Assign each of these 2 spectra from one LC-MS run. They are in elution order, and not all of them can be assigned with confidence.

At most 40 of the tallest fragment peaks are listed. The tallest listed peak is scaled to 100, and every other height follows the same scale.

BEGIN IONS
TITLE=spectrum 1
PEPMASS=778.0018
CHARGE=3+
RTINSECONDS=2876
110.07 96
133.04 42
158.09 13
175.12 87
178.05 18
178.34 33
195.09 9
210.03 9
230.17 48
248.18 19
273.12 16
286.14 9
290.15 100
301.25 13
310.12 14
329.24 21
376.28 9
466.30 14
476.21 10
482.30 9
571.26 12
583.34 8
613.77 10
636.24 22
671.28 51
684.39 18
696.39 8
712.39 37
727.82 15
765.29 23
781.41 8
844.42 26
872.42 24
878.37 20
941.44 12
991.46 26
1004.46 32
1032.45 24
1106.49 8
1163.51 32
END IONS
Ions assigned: immonium H at 110.07; immonium C(cam) at 133.04; y1-NH3 at 158.09; y1 at 175.12; internal-HG at 195.09; tag ion at 230.17; y2-NH3 at 273.12; internal-GDL at 286.14; y2 at 290.15; a1 at 301.25; internal-HGD at 310.12; b1 at 329.24; y4 at 476.21; b2 at 482.30; b3 at 583.34; b8 2+ at 613.77; y5 at 636.24; b9 2+ at 671.28; a4 at 684.39; b4 at 712.39; b10 2+ at 727.82; y6 at 765.29; a5 at 844.42; b5 at 872.42; y7 at 878.37; y8 at 991.46; a6 at 1004.46; b6 at 1032.45; y9 at 1106.49; y10 at 1163.51
Interpretation: [TMT6plex]-VH[Oxidation]TEC[Carbamidomethyl]C[Carbamidomethyl]HGDLLEC[Carbamidomethyl]ADDR [more likely than not, 70%]

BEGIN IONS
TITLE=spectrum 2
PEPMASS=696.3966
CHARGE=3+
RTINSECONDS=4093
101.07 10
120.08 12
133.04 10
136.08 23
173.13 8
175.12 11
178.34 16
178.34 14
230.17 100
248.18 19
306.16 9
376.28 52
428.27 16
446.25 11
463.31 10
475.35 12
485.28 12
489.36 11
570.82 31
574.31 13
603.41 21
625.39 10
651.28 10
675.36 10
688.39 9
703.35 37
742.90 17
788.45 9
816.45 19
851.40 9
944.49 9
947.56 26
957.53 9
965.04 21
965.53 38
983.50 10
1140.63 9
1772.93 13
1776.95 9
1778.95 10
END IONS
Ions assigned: tag ion at 230.17; y1 at 376.28; y2 at 489.36; y7 2+ at 570.82; y3 at 603.41; b9 2+ at 742.90; b5 at 947.56; y7 at 1140.63
Interpretation: [TMT6plex]-K[TMT6plex]SASDLTWDNLK[TMT6plex] with a sodium ion in place of a proton (+21.982 Da) (unlocalised) [about even, 40%]

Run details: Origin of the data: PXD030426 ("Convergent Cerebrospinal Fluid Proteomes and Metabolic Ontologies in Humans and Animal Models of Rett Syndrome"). Species in the dataset: Homo sapiens and Rattus norvegicus. The proteins underwent trypsin digestion. Tandem mass spectra were obtained on Orbitrap Fusion Lumos by means of HCD fragmentation.